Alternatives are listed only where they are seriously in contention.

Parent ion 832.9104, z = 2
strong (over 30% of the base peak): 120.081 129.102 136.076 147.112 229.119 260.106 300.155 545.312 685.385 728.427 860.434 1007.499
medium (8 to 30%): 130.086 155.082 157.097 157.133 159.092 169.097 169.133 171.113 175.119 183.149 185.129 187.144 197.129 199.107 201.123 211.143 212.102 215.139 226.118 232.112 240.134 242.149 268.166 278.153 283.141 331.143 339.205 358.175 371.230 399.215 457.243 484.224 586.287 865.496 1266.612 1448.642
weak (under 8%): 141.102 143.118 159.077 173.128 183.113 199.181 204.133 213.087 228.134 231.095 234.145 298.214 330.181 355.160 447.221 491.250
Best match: LDAVC(cam)VFPSMPAVMK (prob. 0.90)
Modified residues: carbamidomethylation on C5; Chemical formula: C74H121N17O20S3; Calculated mass: 1663.8136 Da; Explained intensity: 46%; Bonds covered: 8 of 14; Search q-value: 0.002; Protein's organism: Phaeocystis antarctica; Neutral mass: 1663.806 Da; Stretches of unproven order: L1-D2, C5-V6, P8-M10, P11-V13
Annotation: imm F 120.081, y1-H2O 129.102, y1-NH3 130.086, y1 147.112, a2 201.123, b2 229.119, int. PAV 268.166, y2 278.153, b3 300.155, int. AVC(cam) 331.143, int. PSMPA 484.224, y5 545.312, y8 860.434, y9 1007.499, y11 1266.612

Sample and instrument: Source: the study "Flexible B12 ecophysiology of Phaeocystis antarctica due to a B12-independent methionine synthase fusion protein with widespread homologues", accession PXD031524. The specimen is from Phaeocystis antarctica. The study examines how the Antarctic haptophyte Phaeocystis antarctica responds to a matrix of iron and vitamin B12 conditions, testing whether it requires B12. Cultures were analysed by label-free shotgun proteomics with proteogenomics, which detected a B12-independent methionine synthase fusion protein (MetE-fusion). Enzyme used for proteolysis: trypsin. The instrument used was Q Exactive.